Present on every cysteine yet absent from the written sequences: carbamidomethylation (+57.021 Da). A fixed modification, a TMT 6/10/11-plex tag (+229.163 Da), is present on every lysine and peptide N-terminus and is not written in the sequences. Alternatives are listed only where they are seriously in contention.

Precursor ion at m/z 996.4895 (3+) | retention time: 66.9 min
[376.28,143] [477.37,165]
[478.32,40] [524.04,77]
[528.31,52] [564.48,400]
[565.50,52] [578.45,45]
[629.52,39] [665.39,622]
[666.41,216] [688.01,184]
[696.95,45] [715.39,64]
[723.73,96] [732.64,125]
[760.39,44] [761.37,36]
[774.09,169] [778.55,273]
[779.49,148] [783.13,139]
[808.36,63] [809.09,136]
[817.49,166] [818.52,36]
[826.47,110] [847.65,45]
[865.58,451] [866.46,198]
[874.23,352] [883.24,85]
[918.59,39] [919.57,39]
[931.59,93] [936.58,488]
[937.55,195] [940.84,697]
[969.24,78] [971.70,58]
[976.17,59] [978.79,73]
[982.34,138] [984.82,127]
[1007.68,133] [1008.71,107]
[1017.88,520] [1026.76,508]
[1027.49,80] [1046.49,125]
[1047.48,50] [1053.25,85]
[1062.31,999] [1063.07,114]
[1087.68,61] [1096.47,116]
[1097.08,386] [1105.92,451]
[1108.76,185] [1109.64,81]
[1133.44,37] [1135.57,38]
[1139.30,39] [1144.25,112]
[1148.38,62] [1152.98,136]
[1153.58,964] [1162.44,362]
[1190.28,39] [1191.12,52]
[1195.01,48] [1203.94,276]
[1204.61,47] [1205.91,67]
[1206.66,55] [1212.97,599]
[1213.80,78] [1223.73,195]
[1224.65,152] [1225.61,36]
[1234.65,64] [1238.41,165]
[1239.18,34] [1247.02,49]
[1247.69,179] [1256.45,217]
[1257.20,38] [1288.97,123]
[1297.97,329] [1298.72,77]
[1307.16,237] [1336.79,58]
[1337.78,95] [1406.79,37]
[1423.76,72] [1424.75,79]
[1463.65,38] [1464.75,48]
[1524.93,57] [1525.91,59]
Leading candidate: CSTHSEDSTGTATSLDTAASLTSTK - near certain, 99%
Molecular formula: C115[13C]8H205N31[15N]2O50S | Mass error: +0.8 ppm | Bond coverage: 19 of 24 | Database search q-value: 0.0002 | Protein: GRIP and coiled-coil domain-containing protein 1 (GCC1, Q96CN9) | Protein positions: 87-111 | Observed mass: 2986.447 Da | Order taken from the database: C1-T3, S5-D7, G10-T11
Peaks accounted for: y1+ 376.28; y2+ 477.37; y2+ 13C 478.32; y3+ 564.48; y3+ 13C 565.50; b3+ 578.45; y4+ 665.39; y4+ 13C 666.41; b11++ 696.95; b4+ 715.39; b12++ 732.64; b13-H2O++ 774.09; y5+ 778.55; y5+ 13C 779.49; b13++ 783.13; b14-H2O++ 817.49; b14++ 826.47; y6-H2O+ 847.65; y6+ 865.58; y6+ 13C 866.46; b15-H2O++ 874.23; b15++ 883.24; y7-H2O+ 918.59; b16-H2O++ or b6+ 931.59; y7+ 936.58; y7+ 13C 937.55; b16++ 940.84; y18++ 971.70; y8+ 1007.68; y8+ 13C 1008.71; b18++ 1026.76; b7+ 1046.49; b7+ 13C 1047.48; b19-H2O++ 1053.25; b19++ 1062.31; b20-H2O++ 1096.47; b20++ 1105.92; y9+ 1108.76; y9+ 13C 1109.64; b8+ 1133.44; b21++ 1162.44; b22++ 1212.97; y10+ 1223.73; y10+ 13C 1224.65; b9+ 1234.65; y23++ or b23++ 1256.45; y11+ 1336.79; y12-NH3+ 1406.79; y12+ 1423.76; y12+ 13C 1424.75; b12+ 1463.65; y13+ 1524.93; y13+ 13C 1525.91

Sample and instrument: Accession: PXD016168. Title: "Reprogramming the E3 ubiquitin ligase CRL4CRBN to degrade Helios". The sample was taken from Homo sapiens. enzyme=trypsin. Instrument and fragmentation method: Orbitrap Fusion Lumos, CID. Fragments were measured at unit resolution, so match them within 0.5 m/z.